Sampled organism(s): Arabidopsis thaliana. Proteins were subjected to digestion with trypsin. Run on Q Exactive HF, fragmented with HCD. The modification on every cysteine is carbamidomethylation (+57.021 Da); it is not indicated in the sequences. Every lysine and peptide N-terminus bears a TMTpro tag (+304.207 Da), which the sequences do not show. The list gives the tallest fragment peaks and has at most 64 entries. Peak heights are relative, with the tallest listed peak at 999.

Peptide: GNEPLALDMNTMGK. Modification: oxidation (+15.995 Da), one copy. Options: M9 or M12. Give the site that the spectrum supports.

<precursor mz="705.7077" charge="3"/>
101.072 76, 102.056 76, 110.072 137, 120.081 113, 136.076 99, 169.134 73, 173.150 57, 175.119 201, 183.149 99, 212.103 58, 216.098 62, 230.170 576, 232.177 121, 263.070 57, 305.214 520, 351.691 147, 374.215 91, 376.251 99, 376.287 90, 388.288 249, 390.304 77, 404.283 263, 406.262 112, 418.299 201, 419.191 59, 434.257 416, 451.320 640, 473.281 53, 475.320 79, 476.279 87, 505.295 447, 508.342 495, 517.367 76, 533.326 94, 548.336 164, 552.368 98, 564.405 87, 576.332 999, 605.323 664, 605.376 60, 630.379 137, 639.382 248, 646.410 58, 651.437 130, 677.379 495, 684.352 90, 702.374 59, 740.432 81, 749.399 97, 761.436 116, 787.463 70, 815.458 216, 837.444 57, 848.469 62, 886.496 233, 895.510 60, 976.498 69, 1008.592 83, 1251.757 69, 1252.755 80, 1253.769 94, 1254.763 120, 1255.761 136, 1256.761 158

Agreement with y3 at 639.382 and y4 at 740.432 is found for M9 but not for M12. The answer is M9, corresponding to GNEPLALDM[Oxidation]NTMGK.

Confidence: 0.99
Interpreted peaks: 102.056: Imm-E, 305.214: whole tag, 451.320: y1, 476.279: b2, 508.342: y2, 605.323: b3, 639.382: y3, 702.374: b4, 740.432: y4, 787.463: a5, 815.458: b5, 837.444: y5-NH3, 886.496: b6